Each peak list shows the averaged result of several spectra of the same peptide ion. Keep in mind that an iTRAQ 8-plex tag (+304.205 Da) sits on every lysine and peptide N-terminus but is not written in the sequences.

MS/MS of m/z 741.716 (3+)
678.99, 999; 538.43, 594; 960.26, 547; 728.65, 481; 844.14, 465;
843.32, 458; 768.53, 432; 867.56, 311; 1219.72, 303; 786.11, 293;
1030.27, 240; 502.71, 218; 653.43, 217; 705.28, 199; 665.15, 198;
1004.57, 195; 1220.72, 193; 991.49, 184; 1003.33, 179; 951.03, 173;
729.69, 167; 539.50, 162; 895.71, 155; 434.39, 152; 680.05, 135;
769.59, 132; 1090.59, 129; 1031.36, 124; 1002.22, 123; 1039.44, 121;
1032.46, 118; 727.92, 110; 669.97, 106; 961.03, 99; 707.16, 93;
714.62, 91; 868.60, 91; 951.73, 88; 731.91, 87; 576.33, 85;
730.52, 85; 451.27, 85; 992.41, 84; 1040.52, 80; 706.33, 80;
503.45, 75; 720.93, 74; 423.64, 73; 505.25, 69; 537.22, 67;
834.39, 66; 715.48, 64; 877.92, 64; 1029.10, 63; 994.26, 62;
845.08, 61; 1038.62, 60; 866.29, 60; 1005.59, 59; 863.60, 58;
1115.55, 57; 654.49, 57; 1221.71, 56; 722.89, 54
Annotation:
m/z 451.27: y(1)+
m/z 538.43: y(2)+
m/z 653.43: y(3)+
m/z 768.53: y(4)+
m/z 867.56: y(5)+
m/z 1004.57: y(6)+
m/z 895.71: y(14)++
m/z 505.25: b(2)+
m/z 576.33: b(3)+
m/z 863.60: b(6)+
m/z 991.49: b(7)+
m/z 1090.59: b(8)+
m/z 1219.72: b(9)+
m/z 678.99: b(10)++
m/z 728.65: b(11)++
m/z 786.11: b(12)++
m/z 843.32: b(13)++
m/z 669.97: b(10)-H2O++
m/z 539.50: y(2)+ isotope
m/z 654.49: y(3)+ isotope
m/z 769.59: y(4)+ isotope
m/z 868.60: y(5)+ isotope
m/z 992.41: b(7)+ isotope
m/z 1005.59: y(6)+ isotope
m/z 1220.72: b(9)+ isotope
Candidates:
#1 EAAEGTQVEHVDDSK - 0.99
Molecular formula: C79[13C]14H151N25[15N]2O35
Matched intensity: 55%
Backbone bonds with an ion: 12 of 14
Protein's organism: Arabidopsis thaliana

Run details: Sample source (organism): Arabidopsis thaliana. The technique used to fragment the peptides was CID. MS2 resolution: low (0.5 m/z tolerance).